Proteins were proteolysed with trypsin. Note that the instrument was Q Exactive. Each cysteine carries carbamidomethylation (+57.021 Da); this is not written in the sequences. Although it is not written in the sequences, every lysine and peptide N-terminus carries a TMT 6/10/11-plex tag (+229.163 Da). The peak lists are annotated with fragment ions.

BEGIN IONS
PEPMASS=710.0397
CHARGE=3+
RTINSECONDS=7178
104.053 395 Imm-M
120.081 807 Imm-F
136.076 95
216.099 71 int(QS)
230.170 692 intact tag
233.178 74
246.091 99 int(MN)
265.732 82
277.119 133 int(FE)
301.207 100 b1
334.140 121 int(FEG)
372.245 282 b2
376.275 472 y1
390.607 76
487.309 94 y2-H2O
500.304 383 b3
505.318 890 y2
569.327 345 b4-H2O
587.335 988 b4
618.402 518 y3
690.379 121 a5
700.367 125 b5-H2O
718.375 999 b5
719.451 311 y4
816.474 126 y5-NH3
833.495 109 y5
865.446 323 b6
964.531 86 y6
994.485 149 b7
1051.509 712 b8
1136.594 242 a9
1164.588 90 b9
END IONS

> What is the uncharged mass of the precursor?
Evaluating 3 × (m/z − 1.00728) gives 2127.097 Da.

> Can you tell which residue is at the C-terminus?
K (lysine).

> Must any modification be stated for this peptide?
Negative.

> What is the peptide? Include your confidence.
AAQSMFEGLMNTLEK
Confidence: 0.99
Could also be: none in contention

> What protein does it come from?
Apolipoprotein Bb, tandem duplicate 1 isoform X1 (apobb.1, A0A8M2B7H0), residues 3468 to 3482.

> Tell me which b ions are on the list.
b1, b2, b3, b4, b5, b6, b7, b8 and b9.